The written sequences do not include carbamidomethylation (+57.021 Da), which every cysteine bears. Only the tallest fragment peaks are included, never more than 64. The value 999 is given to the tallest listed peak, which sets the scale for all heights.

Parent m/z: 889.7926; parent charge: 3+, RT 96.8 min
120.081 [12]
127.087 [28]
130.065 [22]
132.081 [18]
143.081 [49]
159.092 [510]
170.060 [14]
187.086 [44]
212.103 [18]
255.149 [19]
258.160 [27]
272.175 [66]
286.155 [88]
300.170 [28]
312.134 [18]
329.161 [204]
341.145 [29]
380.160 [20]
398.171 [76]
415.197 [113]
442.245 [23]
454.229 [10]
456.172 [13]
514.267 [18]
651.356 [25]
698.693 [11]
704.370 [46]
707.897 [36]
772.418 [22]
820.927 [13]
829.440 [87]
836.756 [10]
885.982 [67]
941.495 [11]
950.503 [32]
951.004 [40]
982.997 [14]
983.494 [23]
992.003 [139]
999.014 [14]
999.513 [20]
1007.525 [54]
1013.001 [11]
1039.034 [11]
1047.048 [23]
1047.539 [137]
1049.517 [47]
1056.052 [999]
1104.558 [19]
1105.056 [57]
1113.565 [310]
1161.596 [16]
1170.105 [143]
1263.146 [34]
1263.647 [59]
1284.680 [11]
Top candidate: (+43.01)-VWLDPNEINEIANTNSRQNIRK
Probability correct: 85%
Formula: C113H183N37O38
Backbone bonds with an ion: 11 of 21
Source protein: Ribosomal protein L19 (LOC113496638, A0A7E5VTX2)
Location: 22-43
Protein's organism: Trichoplusia ni
Neutral mass: 2666.356 Da
Annotation:
| m/z | ion |
|---|---|
| 1056.052 | y18++ |
| 159.092 | Imm-W |
| 1113.565 | y19++ |
| 329.161 | b2 |
| 1170.105 | y20++ |
| 1047.539 | y18-NH3++ |
| 415.197 | int(WLD) |
| 829.440 | y14++ |
| 885.982 | y15++ |
| 272.175 | int(WL-CO) |
| 1263.647 | y21++ isotope |
| 1105.056 | y19-NH3++ |
| 1007.525 | y17++ |
| 143.081 | b1 |
| 951.004 | y16++ isotope |
| 707.897 | y12++ |
| 1263.146 | y21++ |
| 950.503 | y16++ |
| 341.145 | int(PNE) |
| 300.170 | int(WL) |
| 651.356 | y11++ |
| 442.245 | b3 |
| 1047.048 | y18-H2O++ |
| 772.418 | y13++ |
| 999.513 | y17-NH3++ isotope |
| 1104.558 | y19-H2O++ |
| 212.103 | int(PN) |
| 1161.596 | y20-NH3++ |
| 999.014 | y17-NH3++ |
| 456.172 | int(DPNE) |
| 820.927 | y14-NH3++ |
| 941.495 | y16-H2O++ |
| 1284.680 | y11-NH3 |
| 454.229 | int(PNEI) |

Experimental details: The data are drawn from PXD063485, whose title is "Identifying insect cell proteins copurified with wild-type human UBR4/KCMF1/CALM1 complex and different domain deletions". The sample originates from Trichoplusia ni. Conditions of this sample: strain: High Five cells; material: purified recombinant human UBR4/KCMF1/CALM1 complex with copurified insect proteins; extract: HisTrap affinity and size-exclusion purification. Enzymatic digestion was performed using trypsin. Tandem mass spectra were obtained on Orbitrap Exploris 480 by means of HCD fragmentation.